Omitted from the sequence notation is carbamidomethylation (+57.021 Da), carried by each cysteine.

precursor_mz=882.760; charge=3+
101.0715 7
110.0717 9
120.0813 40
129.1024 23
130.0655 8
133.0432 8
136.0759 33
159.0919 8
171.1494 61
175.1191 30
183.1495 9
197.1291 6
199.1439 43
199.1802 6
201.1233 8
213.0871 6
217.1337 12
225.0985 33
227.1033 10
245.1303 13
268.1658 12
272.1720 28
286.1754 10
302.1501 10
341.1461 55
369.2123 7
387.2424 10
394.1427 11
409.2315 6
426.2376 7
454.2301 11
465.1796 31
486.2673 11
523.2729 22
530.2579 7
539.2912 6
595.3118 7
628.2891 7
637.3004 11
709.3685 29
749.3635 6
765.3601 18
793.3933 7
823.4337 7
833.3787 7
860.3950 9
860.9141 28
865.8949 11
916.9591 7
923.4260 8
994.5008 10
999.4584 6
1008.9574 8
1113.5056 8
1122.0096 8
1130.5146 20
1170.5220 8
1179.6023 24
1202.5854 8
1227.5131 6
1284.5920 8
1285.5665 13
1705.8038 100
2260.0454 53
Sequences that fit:
  VVSTPFGIN[Deamidated]GLECYDGNLSVNHPR, probability 0.55
  VVSTPFGINGLECYDGN[Deamidated]LSVNHPR, probability 0.10
  another sequence or form, probability 0.35
Neutral mass: 2645.258 Da
Fragment matches, taking the likeliest candidate: 110.0717 -> imm H, 120.0813 -> imm F, 133.0432 -> imm C(cam), 136.0759 -> imm Y, 171.1494 -> a2, 175.1191 -> y1, 199.1439 -> b2, 201.1233 -> internal LS, 217.1337 -> internal PF-CO, 245.1303 -> internal PF, 268.1658 -> b3-H2O, 272.1720 -> y2, 286.1754 -> b3, 302.1501 -> internal PFG, 369.2123 -> b4-H2O, 409.2315 -> y3, 523.2729 -> y4, 530.2579 -> internal PFGIN[Deamidated], 709.3685 -> y6, 865.8949 -> y15^2, 999.4584 -> y18-H2O^2, 1122.0096 -> y20-NH3^2, 1130.5146 -> y20^2, 2260.0454 -> y20

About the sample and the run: The sample comes from Trypanosoma brucei. Conditions of this sample: material: cells; time: bloodstream form. The sample was digested using trypsin. Acquisition instrument: Q Exactive. The peak lists were processed by MaxQuant, which moves fragments of known charge to their 1+ m/z.